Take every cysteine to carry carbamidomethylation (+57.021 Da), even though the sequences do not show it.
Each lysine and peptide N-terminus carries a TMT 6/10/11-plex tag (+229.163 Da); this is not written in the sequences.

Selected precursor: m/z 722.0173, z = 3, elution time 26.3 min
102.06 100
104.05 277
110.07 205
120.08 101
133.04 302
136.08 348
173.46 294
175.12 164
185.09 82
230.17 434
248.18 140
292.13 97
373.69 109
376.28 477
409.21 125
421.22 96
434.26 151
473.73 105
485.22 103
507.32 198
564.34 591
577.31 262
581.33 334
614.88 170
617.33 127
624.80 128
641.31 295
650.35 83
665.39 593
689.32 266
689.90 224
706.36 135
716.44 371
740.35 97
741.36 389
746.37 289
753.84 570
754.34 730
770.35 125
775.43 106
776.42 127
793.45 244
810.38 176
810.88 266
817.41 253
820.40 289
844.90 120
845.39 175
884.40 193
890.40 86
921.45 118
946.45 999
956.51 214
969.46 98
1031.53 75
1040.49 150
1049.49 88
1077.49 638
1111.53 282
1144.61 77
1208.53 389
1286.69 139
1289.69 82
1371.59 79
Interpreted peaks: b6 at 946.45, b7 at 1077.49, y4 at 665.39, y3 at 564.34, y1 at 376.28, intact tag at 230.17, b8 at 1208.53, imm. Y at 136.08, b4 at 746.37, imm. M at 104.05, b5 at 817.41, y5 at 793.45, y6 at 956.51, y2 at 507.32, b3 at 617.33, y5-17 at 776.42, y5-18 at 775.43, imm. E at 102.06, a7 at 1049.49, b9 at 1371.59
Plausible peptides:
#1 QMQEAEMMYQTGMK - 99%
Monoisotopic mass: 2163.0238 Da
Precursor mass error: +2.9 ppm
Explained intensity: 43%
Bond coverage: 11 of 13
Protein: Protein sel-1 homolog 1 (SEL1L, Q9UBV2)
Position in protein: 179-192
Species: Homo sapiens
Precursor neutral mass: 2163.030 Da
Residues whose order the peaks leave open: Q1-Q3

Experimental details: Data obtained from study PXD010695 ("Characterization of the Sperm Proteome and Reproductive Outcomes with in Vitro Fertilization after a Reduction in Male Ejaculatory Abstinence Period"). organism=Homo sapiens. Sample conditions: material: sperm from semen; clinical group: normal. The peptides result from digestion with trypsin. Peptides were fragmented with HCD and the spectra were recorded on Orbitrap Fusion.